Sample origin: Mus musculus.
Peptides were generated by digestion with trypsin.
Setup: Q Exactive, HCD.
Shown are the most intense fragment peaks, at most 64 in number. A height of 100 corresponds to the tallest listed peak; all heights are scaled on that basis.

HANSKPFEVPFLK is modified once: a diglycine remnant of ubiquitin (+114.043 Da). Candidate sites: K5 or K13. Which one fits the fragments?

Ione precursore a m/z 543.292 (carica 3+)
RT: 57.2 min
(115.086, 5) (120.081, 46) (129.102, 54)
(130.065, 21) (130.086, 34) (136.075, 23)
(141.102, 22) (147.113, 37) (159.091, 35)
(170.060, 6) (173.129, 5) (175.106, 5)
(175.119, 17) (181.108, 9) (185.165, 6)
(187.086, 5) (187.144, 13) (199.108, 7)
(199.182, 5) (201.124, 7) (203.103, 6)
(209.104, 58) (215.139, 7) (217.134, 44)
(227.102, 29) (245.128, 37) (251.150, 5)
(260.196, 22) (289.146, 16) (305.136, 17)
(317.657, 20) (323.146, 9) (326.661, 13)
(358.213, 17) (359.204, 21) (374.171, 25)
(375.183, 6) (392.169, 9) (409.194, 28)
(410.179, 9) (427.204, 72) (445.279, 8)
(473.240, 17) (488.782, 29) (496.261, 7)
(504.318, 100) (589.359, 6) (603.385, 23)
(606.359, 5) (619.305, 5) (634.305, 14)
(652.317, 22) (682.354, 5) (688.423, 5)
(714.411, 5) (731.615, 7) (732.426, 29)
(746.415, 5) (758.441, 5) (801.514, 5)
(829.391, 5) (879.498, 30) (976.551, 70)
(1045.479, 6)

Supporting ion data: y(1) at 147.113, y(4) at 504.318 and y(8) at 976.551. Fit: K5, not K13. The modification sits at K5, so the peptide is HANSK[GG]PFEVPFLK.

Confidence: confident, 99%
Marked peaks: y(1) at 147.11 | y(2) at 260.20 | y(4) at 504.32 | y(5) at 603.39 | y(6) at 732.43 | y(7) at 879.50 | y(8) at 976.55 | y(8) 2+ at 488.78 | b(2) at 209.10 | b(3) at 323.15 | b(4) at 410.18 | b(5) at 652.32 | b(5) 2+ at 326.66 | y(1)-H2O at 129.10 | y(1)-NH3 at 130.09 | y(6)-H2O at 714.41 | b(3)-H2O at 305.14 | b(4)-H2O at 392.17 | b(5)-H2O at 634.31 | b(5)-H2O 2+ at 317.66 | a(2) at 181.11 | int PF-CO at 217.13 | int PF at 245.13 | int PFL at 358.21 | int PFE at 374.17 | int PFEV at 473.24 | immonium F at 120.08